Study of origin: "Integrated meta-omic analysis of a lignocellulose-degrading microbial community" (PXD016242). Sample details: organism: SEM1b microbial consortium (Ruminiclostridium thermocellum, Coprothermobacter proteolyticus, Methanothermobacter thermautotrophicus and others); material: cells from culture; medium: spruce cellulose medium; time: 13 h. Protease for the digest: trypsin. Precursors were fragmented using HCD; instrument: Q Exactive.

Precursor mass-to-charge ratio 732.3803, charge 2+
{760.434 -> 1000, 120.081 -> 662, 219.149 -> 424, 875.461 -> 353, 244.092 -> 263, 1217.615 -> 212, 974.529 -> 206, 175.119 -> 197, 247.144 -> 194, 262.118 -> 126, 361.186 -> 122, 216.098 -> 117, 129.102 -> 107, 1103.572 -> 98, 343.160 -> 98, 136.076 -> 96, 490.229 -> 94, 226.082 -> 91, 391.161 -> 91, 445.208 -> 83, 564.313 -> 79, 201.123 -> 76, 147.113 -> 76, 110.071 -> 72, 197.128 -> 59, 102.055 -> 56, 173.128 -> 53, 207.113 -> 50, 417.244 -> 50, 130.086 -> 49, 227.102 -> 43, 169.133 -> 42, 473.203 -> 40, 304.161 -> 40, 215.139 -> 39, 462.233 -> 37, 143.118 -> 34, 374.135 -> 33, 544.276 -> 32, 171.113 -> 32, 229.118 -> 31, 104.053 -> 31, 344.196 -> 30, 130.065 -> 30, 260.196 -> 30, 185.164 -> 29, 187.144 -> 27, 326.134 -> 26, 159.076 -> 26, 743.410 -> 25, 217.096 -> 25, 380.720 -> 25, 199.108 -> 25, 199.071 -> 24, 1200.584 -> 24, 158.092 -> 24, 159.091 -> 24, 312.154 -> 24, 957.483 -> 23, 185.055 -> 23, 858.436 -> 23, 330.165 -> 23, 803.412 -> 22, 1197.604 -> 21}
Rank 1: VFNEVDPVFLER
Match confidence: high
Modified residues: none
Chemical formula: C68H102N16O20
Theoretical neutral mass: 1462.7456 Da
Intensity explained: 81%
Backbone bonds with an ion: 9 of 11
Source protein: Fe-S oxidoreductase (COPRO5265_1239, B5Y9U8)
Position in protein: 66-77
Protein's organism: Coprothermobacter proteolyticus
Stretches of unproven order: V1-F2, P7-V8
Peaks accounted for: imm. E 102.055, imm. F 120.081, y1-NH3 158.092, int. PV-CO 169.133, y1 175.119, int. PV 197.128, int. EV-CO 201.123, int. NE-CO 216.098, a2 219.149, int. NE-H2O 226.082, int. EV 229.118, int. NE 244.092, b2 247.144, int. FN 262.118, y2 304.161, int. VDP 312.154, int. NEV 343.160, int. PVF 344.196, b3 361.186, y6 2+ 380.720, int. FNE 391.161, y3 417.244, a4 462.233, b4-NH3 473.203, b4 490.229, y4 564.313, y6-NH3 743.410, y6 760.434, y7-NH3 858.436, y7 875.461, y8 974.529, y9 1103.572, y10-NH3 1200.584, y10 1217.615